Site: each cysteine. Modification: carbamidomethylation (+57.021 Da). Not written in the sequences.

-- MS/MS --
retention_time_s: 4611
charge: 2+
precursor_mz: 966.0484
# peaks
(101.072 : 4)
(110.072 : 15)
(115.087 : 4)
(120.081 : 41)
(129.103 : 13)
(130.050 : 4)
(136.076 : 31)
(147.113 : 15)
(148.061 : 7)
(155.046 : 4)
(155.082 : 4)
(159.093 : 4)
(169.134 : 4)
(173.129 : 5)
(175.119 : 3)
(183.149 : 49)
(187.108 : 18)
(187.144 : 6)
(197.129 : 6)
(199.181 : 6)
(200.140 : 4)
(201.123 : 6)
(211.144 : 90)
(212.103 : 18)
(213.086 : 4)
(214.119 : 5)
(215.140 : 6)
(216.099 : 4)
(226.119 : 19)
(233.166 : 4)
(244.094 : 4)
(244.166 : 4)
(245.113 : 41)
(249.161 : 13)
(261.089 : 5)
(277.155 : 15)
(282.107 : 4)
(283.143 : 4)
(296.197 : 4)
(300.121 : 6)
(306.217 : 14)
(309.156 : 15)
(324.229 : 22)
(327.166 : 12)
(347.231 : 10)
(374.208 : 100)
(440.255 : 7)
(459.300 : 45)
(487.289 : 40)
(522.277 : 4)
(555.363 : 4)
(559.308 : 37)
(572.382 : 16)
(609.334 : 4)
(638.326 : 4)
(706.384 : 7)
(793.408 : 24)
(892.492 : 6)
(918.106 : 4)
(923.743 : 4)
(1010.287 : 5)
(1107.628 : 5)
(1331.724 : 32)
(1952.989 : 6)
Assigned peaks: 147.113 [y1] | 347.231 [y3] | 559.308 [y5] | 706.384 [y6] | 793.408 [y7] | 892.492 [y8] | 1331.724 [y12] | 211.144 [b2] | 324.229 [b3] | 487.289 [b4] | 129.103 [y1-H2O] | 609.334 [y11-NH3²⁺] | 306.217 [b3-H2O] | 183.149 [a2] | 459.300 [a4] | 173.129 [internal SI-CO] | 187.108 [internal VS] | 187.144 [internal TL-CO] | 197.129 [internal TL-H2O] | 201.123 [internal SI] | 213.086 [internal PD] | 215.140 [internal TL] | 226.119 [internal PQ] | 249.161 [internal LY-CO] | 277.155 [internal LY] | 282.107 [internal PDS-H2O] | 300.121 [internal PDS] | 309.156 [internal PQT-H2O] | 327.166 [internal PQT] | 374.208 [internal PLY] | 440.255 [internal LPQT] | 101.072 [imm Q] | 120.081 [imm F] | 136.076 [imm Y]
ID: LPLYLPQTLVSFPDSIK, confident
PTMs: none | Elemental formula: C93H147N19O25 | Calculated monoisotopic mass: 1930.0816 Da | Matched intensity: 78% | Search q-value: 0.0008 | Organism: Mus musculus | Order not fixed by the main ion series: L1-P2, P6-L9, P13-D14, S15-I16

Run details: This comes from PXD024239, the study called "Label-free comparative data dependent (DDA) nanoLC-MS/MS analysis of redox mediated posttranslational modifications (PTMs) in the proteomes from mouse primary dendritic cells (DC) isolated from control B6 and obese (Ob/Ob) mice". Species: Mus musculus. The sample was digested using trypsin. Recorded on Q Exactive HF.